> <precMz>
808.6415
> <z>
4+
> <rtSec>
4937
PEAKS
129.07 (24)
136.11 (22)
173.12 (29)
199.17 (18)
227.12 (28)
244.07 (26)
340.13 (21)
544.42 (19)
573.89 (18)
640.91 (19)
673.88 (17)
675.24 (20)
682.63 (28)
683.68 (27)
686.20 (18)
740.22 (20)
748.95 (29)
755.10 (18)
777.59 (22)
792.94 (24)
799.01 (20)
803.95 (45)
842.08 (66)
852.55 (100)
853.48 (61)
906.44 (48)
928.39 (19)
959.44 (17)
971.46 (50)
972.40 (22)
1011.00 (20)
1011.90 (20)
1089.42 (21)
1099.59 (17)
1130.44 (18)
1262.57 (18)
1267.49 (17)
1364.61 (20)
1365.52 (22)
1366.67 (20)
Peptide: EAPSTQKGEDQDEIPELPHSDLEMGILPR
Assignment confidence: 90%
Other possibilities: none found
Calculated monoisotopic mass: 3230.5401 Da
Explained intensity: 25%
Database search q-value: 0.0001
Neutral mass: 3230.537 Da
Peak labels:
686.20: y_6
1130.44: y_10
1267.49: y_11 +H
1364.61: y_12 +P
803.95: y_14^2+ +EL
852.55: y_15^2+ +P
173.12: a_2
928.39: b_9 or y_8

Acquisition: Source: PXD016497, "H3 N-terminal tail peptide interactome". The sample comes from Xenopus laevis. The peptides come from proteins digested with trypsin. Instrument used: Orbitrap Fusion. Fragmentation used: HCD. MS2 resolution: low (0.5 m/z tolerance).